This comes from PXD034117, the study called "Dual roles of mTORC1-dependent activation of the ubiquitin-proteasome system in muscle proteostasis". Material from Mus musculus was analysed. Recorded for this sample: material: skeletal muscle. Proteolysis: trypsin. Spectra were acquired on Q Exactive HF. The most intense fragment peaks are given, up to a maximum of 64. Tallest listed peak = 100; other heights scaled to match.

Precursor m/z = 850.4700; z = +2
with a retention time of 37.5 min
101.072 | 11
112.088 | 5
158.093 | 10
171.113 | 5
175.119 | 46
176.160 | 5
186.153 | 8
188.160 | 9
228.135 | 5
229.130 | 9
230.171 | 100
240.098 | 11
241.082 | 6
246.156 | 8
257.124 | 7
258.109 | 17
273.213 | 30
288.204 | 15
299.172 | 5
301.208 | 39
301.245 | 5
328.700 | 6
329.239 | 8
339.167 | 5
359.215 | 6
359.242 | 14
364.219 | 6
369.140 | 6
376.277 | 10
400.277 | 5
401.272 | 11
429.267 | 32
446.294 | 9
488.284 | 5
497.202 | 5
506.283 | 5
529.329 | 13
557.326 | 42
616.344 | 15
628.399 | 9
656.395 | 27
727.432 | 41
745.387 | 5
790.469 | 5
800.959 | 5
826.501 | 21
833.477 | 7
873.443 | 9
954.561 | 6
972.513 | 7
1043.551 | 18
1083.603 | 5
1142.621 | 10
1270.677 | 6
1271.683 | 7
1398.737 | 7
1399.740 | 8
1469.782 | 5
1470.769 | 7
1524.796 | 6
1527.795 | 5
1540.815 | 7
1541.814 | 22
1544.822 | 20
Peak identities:
175.119 y1
246.156 y2
359.242 y3
488.284 y4
616.344 y5
745.387 y6
873.443 y7
972.513 y8
1043.551 y9
1142.621 y10
1270.677 y11
1398.737 y12
301.208 b1
429.267 b2
557.326 b3
656.395 b4
727.432 b5
826.501 b6
954.561 b7
1083.603 b8
158.093 y1-NH3
229.130 y2-NH3
273.213 a1
401.272 a2
529.329 a3
628.399 a4
171.113 VA internal
228.135 QV internal
240.098 QE-H2O internal
257.124 QQ internal
258.109 QE internal
299.172 QVA internal
101.072 imm(Q)
112.088 imm(R-NH3)
230.171 cleaved tag
1271.683 y11+i
1399.740 y12+i
Candidate sequences:
* [TMT6plex]-AQQVAVQEQEIAR with an M+1 precursor [probable]
Modifications: a TMT 6/10/11-plex tag on the N-terminus; Calculated mass: 1697.9263 Da; Residues the ladder does not order: none